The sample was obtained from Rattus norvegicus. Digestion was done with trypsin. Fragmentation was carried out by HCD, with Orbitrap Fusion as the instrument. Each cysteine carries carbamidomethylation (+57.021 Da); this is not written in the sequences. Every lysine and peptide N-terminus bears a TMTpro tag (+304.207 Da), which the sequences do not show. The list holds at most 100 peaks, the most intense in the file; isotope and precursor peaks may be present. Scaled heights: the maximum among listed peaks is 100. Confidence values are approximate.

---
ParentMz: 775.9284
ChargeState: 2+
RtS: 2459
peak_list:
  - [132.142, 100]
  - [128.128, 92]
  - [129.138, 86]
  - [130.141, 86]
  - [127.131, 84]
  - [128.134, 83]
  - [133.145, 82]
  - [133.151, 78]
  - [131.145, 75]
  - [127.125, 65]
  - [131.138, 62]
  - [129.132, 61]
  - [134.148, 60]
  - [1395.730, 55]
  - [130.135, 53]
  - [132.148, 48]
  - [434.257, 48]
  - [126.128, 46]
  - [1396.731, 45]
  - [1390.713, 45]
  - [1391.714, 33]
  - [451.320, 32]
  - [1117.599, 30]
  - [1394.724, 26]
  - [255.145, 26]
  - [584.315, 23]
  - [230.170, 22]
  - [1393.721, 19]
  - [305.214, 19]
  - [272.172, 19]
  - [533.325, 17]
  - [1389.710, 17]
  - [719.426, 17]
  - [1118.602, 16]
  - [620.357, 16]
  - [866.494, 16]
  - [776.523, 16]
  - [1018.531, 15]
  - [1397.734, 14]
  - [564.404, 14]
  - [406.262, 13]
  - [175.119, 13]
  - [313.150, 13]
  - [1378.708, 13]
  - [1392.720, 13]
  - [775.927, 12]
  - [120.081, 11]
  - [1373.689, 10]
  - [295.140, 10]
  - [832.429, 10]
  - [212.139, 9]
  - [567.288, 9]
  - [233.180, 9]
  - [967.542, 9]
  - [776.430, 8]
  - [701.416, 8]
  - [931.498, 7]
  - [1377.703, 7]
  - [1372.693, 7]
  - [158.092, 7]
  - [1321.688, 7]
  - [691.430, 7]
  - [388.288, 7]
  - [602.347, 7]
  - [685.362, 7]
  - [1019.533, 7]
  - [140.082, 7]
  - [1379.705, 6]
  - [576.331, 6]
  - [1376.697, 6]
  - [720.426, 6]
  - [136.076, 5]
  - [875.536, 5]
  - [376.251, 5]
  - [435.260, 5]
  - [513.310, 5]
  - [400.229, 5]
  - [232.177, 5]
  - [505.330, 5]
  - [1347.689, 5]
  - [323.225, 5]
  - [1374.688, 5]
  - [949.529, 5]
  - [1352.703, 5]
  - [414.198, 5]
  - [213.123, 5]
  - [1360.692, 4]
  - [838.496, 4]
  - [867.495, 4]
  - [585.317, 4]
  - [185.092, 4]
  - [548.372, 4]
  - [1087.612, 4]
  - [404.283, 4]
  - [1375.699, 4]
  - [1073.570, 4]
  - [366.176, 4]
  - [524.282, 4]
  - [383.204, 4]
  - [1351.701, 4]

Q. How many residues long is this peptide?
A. Length: 11 residues.

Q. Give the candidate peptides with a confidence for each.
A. EVSVFTPSQPR (confidence 0.99)

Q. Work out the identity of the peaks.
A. 132.142 reporter, 128.128 reporter, 129.138 reporter, 130.141 reporter, 127.131 reporter, 128.134 reporter, 133.145 reporter, 133.151 reporter, 131.145 reporter, 127.125 reporter, 131.138 reporter, 129.132 reporter, 134.148 reporter, 130.135 reporter, 132.148 reporter, 434.257 b1, 126.128 reporter, 1117.599 y10, 255.145 y2-17, 584.315 y5, 305.214 intact tag, 272.172 y2, 533.325 b2, 719.426 b4, 1118.602 y10 13C, 620.357 b3, 866.494 b5, 1018.531 y9, 406.262 a1, 175.119 y1, 313.150 internal PSQ, 775.927 precursor^2, 120.081 F immonium, 295.140 internal PSQ-18, 832.429 y7, 567.288 y5-17, 967.542 b6, 776.430 precursor^2 13C, 701.416 b4-18, 931.498 y8, 158.092 y1-17, 691.430 a4, 602.347 b3-18, 685.362 y6, 1019.533 y9 13C, 720.426 b4 13C, 435.260 b1 13C, 400.229 y3, 505.330 a2, 949.529 b6-18, 414.198 internal TPSQ, 838.496 a5, 867.495 b5 13C, 585.317 y5 13C, 383.204 y3-17

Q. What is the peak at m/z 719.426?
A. m/z 719.426 is assigned as b4, that is, the first 4 residues (EVSV), charge 1+.

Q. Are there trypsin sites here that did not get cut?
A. Missed cleavages: none.

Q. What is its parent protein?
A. Phosphatidylinositol transfer protein, membrane-associated 2 (Pitpnm2, A0A8I6AUE0), residues 1012 to 1022.